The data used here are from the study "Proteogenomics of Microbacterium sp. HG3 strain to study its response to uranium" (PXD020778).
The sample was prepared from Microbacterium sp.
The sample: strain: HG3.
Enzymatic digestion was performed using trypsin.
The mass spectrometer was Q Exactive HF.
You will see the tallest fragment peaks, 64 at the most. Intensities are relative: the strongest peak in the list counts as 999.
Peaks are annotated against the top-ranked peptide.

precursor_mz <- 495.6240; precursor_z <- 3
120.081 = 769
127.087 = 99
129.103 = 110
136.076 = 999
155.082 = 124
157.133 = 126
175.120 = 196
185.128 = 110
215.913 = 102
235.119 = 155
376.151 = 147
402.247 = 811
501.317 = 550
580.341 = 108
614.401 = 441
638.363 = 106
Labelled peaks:
m/z 175.120: y1 +R
m/z 402.247: y4 +GGL
m/z 501.317: y5 +V
m/z 614.401: y6 +L
m/z 155.082: b2 +GP
m/z 580.341: b7
m/z 127.087: a2
m/z 157.133: internal-LA-28
m/z 185.128: internal-LA
m/z 136.076: imm(Y)
Leading candidate: GPLAAVAYQLVGGLR
Conf.: good
Could also be: -
Mods: none | Formula: C68H113N19O18 | Theoretical neutral mass: 1483.8511 Da | Error: -0.6 ppm | Matched intensity: 72% | Bond coverage: 6 of 14 | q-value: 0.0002 | Observed mass: 1483.850 Da